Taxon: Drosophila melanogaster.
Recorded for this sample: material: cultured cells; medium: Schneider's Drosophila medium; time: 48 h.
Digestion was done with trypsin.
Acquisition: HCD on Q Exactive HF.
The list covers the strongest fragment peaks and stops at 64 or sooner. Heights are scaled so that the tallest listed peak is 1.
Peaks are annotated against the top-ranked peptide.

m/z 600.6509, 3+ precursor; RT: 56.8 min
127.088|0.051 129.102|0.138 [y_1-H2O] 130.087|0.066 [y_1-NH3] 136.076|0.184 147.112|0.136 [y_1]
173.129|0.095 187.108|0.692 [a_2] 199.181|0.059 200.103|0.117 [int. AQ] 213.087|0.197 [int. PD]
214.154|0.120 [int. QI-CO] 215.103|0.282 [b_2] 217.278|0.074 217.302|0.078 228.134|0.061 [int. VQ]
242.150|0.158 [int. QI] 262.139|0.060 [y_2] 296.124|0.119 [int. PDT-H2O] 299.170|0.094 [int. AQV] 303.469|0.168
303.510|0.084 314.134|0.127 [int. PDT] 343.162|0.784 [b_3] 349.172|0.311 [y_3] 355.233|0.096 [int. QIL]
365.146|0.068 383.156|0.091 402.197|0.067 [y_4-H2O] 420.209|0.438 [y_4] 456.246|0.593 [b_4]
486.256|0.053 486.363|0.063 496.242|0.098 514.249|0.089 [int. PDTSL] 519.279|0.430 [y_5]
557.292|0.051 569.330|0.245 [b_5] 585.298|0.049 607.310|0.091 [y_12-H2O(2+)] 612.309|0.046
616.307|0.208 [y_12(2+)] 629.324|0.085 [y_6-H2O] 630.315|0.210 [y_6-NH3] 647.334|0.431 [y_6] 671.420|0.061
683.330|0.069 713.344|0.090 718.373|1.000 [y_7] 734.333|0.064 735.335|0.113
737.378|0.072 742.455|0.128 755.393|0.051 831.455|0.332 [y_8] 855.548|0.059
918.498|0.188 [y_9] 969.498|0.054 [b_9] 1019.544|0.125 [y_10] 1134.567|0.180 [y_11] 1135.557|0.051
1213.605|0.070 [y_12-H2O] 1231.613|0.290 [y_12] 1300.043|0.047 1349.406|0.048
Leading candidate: DVQILPDTSLAQVASDK, 0.99
Calculated mass: 1798.9313 Da
Share of listed intensity explained: 80%
Bonds covered: 15 of 16
Protein's organism: Drosophila melanogaster
Order not shown by the fragments: D1-V2